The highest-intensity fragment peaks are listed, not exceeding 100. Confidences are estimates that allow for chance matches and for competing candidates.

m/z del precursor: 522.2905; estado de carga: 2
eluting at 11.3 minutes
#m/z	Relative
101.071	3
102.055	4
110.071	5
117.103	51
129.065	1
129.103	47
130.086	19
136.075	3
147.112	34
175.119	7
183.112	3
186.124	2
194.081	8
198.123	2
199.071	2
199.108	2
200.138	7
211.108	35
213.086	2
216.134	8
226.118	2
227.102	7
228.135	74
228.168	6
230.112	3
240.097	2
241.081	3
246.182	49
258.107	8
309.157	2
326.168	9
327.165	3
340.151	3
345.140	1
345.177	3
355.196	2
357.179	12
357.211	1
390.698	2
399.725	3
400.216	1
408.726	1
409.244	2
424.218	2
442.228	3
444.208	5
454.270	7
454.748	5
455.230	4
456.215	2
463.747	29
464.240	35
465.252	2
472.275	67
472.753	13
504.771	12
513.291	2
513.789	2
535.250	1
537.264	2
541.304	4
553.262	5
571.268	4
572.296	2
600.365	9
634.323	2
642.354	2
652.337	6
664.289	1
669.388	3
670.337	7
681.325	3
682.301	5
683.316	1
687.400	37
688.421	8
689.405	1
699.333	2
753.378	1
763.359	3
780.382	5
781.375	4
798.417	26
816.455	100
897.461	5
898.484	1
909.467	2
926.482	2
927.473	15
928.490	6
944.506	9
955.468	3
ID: VQESKPEVK - almost certain, 99%
Mods: none
Chemical formula: C45H78N12O16
Theoretical neutral mass: 1042.5659 Da
Precursor mass error: +0.5 ppm
Backbone bonds with an ion: 7 of 8
Stretches of unproven order: P6-E7
Annotated peaks:
  101.071 imm(Q)
  102.055 imm(E)
  129.103 y1-H2O
  130.086 y1-NH3
  147.112 y1
  198.123 int(SK-H2O)
  199.108 int(PE-CO)
  200.138 a2
  211.108 b2-NH3
  216.134 int(SK)
  227.102 int(PE)
  228.135 b2
  230.112 int(QE-CO)
  240.097 int(QE-H2O)
  246.182 y2
  258.107 int(QE)
  326.168 int(PEV)
  327.165 int(ESK-H2O)
  340.151 b3-NH3
  345.140 int(QES)
  345.177 int(ESK)
  355.196 int(KPE)
  357.179 b3
  357.211 y3-H2O
  390.698 b7-H2O 2+
  399.725 y7-H2O 2+
  400.216 y7-NH3 2+
  408.726 y7 2+
  442.228 int(ESKP)
  444.208 b4
  454.270 y4-H2O
  463.747 y8-H2O 2+
  464.240 y8-NH3 2+
  472.275 y4
  472.753 y8 2+
  513.291 prec-H2O 2+
  513.789 prec-H2O 2+ M+1
  572.296 b5
  600.365 y5
  652.337 b6-NH3
  669.388 y6-H2O
  687.400 y6
  780.382 b7-H2O
  781.375 b7-NH3
  816.455 y7
  897.461 b8
  926.482 y8-H2O
  927.473 y8-NH3
  944.506 y8

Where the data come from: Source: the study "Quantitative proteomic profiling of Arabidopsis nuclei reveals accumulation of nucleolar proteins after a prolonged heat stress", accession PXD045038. The sample originates from Arabidopsis thaliana. Sample details: strain: Col-0; material: seedling nuclei; time: 15-day-old seedlings; medium: MS medium with 1% sucrose; extract: nuclear protein extract. The enzyme used for digestion was trypsin. Data acquired on Q Exactive Plus.